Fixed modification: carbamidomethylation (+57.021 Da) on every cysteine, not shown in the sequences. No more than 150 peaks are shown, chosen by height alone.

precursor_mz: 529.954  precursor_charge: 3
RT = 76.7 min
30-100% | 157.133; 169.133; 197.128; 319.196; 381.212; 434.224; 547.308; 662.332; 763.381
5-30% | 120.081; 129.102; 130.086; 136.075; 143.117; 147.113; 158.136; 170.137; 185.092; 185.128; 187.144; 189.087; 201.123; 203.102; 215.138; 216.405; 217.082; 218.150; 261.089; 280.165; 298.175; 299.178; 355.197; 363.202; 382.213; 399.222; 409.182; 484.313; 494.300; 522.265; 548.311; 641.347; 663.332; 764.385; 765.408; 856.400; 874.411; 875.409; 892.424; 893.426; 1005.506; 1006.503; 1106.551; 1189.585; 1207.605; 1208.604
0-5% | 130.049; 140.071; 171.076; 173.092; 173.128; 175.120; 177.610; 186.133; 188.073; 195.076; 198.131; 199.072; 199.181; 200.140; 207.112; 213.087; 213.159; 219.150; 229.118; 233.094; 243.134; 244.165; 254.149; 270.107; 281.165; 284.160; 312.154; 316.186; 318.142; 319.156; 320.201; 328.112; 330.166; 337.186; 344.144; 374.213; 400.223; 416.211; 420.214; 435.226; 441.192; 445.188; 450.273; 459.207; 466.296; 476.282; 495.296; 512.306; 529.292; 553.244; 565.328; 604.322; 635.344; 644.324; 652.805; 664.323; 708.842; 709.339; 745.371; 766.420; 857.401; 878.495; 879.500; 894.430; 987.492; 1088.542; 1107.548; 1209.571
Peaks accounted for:
  147.113 y1+ +K
  218.150 y2+ +A
  319.196 y3+ +T
  434.224 y4+ +D
  547.308 y5+ +L
  662.332 y6+ +D
  763.381 y7+ +T
  892.424 y8+ +E
  1005.506 y9+ +I
  1106.551 y10+ +T
  1207.605 y11+ +T
  185.128 b2+ +AI
  129.102 y1-H2O+
  130.086 y1-NH3+
  200.140 y2-H2O+
  201.123 y2-NH3+
  416.211 y4-H2O+
  644.324 y6-H2O+
  745.371 y7-H2O+
  874.411 y8-H2O+
  987.492 y9-H2O+
  1088.542 y10-H2O+
  1189.585 y11-H2O+
  565.328 b6-H2O+
  157.133 a2+
  169.133 int. PV-CO
  173.092 int. TA
  185.092 int. TT-H2O
  187.144 int. TI-CO
  189.087 int. TD-CO
  197.128 int. PV
  199.072 int. TD-H2O
  203.102 int. TT
  215.138 int. TI
  217.082 int. TD
  229.118 int. DL
  243.134 int. IE
  280.165 int. PVT-H2O
  298.175 int. PVT
  312.154 int. TDL-H2O
  316.186 int. TTI
  330.166 int. TDL
  344.144 int. DLD
  399.222 int. PVTT
  459.207 int. IETD
  512.306 int. PVTTI
  641.347 int. PVTTIE
  158.136 a2+ 13C
  170.137 int. PV-CO 13C
  186.133 b2+ 13C
  198.131 int. PV 13C
  281.165 int. PVT-H2O 13C
  299.178 int. PVT 13C
  320.201 y3+ 13C
  400.223 int. PVTT 13C
  435.226 y4+ 13C
  548.311 y5+ 13C
  663.332 y6+ 13C
  764.385 y7+ 13C
  875.409 y8-H2O+ 13C
  893.426 y8+ 13C
  894.430 y8+ 13C2
  1006.503 y9+ 13C
  1107.548 y10+ 13C
  1208.604 y11+ 13C
Putative IDs:
1) AIPVTTIETDLDTAK (prob. 0.99)
Modifications: none
Chemical formula: C69H118N16O26
Monoisotopic mass: 1586.8403 Da
Precursor neutral mass: 1586.840 Da
Order not shown by the fragments: A1-I2, P3-V4

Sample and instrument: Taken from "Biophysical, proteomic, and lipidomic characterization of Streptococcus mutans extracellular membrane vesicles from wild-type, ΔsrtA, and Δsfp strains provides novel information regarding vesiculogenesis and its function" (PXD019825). Species sampled: Streptococcus mutans serotype C. Sample conditions: material: cytoplasmic membrane; medium: Terleckyj defined medium; genotype: srtA deletion. Proteins were digested with trypsin. Instrument of acquisition: Q Exactive HF.